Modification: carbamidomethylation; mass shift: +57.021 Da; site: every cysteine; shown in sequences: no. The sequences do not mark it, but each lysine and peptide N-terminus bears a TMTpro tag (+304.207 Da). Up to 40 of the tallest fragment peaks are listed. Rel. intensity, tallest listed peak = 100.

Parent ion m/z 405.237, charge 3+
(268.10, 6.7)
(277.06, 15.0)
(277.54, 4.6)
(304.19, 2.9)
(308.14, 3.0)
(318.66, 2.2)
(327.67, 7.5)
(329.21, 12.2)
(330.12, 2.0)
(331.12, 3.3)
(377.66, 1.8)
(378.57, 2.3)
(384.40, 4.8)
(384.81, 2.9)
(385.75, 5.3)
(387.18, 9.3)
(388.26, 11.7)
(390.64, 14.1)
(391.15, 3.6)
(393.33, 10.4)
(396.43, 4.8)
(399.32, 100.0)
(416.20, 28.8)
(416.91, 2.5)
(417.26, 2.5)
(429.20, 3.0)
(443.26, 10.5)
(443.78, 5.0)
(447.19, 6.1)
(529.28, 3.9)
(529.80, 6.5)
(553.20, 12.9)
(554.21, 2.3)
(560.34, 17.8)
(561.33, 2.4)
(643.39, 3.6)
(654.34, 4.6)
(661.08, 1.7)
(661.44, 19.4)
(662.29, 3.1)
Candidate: AALTHSPGR (very strong)
Molecular formula: C46[13C]7H89N15[15N]2O15
Intensity explained: 72%
Bond coverage: 5 of 8
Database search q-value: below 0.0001
Precursor neutral mass: 1212.689 Da
Peaks accounted for:
277.06 y(5)^2
327.67 y(6)^2
329.21 y(3)
390.64 b(5)-H2O^2
399.32 precursor-H2O^3
416.20 y(4)
429.20 b(2)-H2O
443.26 b(6)^2
447.19 b(2)
553.20 y(5)
554.21 y(5) isotope
560.34 b(3)
561.33 b(3) isotope
643.39 b(4)-H2O
654.34 y(6)
661.44 b(4)
662.29 b(4) isotope

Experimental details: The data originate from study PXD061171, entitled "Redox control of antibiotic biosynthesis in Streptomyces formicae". The material is from Streptomyces formicae. Recorded for this sample: material: whole-cell biomass; medium: SFM agar; time: 5 days growth. Enzyme used for proteolysis: trypsin. MS instrument: Orbitrap Eclipse | fragmentation: CID. MS2 resolution: low (0.5 m/z tolerance).